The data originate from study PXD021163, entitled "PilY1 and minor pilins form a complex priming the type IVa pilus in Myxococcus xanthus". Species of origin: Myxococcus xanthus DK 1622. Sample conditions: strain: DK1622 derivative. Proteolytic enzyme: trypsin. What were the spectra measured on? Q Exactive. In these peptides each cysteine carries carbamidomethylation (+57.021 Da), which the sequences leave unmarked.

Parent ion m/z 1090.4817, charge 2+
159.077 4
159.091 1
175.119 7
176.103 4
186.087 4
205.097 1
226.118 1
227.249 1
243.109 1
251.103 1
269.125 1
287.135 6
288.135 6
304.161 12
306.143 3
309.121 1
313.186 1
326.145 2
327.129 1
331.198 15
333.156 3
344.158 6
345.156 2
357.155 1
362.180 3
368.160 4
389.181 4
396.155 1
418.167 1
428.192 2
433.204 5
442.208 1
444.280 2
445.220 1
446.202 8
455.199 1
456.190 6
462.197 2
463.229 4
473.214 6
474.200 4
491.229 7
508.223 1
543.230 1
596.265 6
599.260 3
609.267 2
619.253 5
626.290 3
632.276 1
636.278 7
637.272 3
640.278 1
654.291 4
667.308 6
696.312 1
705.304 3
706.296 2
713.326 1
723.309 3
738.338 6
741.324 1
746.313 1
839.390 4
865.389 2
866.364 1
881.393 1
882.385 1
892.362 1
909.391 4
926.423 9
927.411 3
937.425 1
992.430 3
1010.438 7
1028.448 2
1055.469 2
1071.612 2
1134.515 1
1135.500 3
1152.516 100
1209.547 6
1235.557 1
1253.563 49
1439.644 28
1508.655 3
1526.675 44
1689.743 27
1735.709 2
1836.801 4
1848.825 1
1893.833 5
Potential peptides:
  TGQGFYSWTPESTAAYEER: near certain, 99%
Calculated mass: 2178.9494 Da
Precursor error: -0.3 ppm
Measured neutral mass: 2178.949 Da
Residues whose order the peaks leave open: T1-G2
Assigned peaks: 175.12 -> y1, 304.16 -> y2, 433.20 -> y3, 596.27 -> y4, 667.31 -> y5, 738.34 -> y6, 839.39 -> y7, 926.42 -> y8, 1055.47 -> y9, 1152.52 -> y10, 1253.56 -> y11, 1439.64 -> y12, 1526.68 -> y13, 1689.74 -> y14, 1836.80 -> y15, 1893.83 -> y16, 159.08 -> b2, 287.14 -> b3, 344.16 -> b4, 491.23 -> b5, 654.29 -> b6, 741.32 -> b7, 927.41 -> b8, 1028.45 -> b9, 1134.52 -> y10-H2O, 1135.50 -> y10-NH3, 1235.56 -> y11-H2O, 1508.66 -> y13-H2O, 269.13 -> b3-H2O, 326.15 -> b4-H2O, 327.13 -> b4-NH3, 473.21 -> b5-H2O, 474.20 -> b5-NH3, 636.28 -> b6-H2O, 723.31 -> b7-H2O, 909.39 -> b8-H2O, 1010.44 -> b9-H2O, 463.23 -> a5, 626.29 -> a6, 713.33 -> a7, 186.09 -> int. GQ, 205.10 -> int. GF, 243.11 -> int. GQG, 251.10 -> int. YS, 288.14 -> int. WT, 306.14 -> int. AAY, 333.16 -> int. QGF, 368.16 -> int. GFY, 159.09 -> imm(W)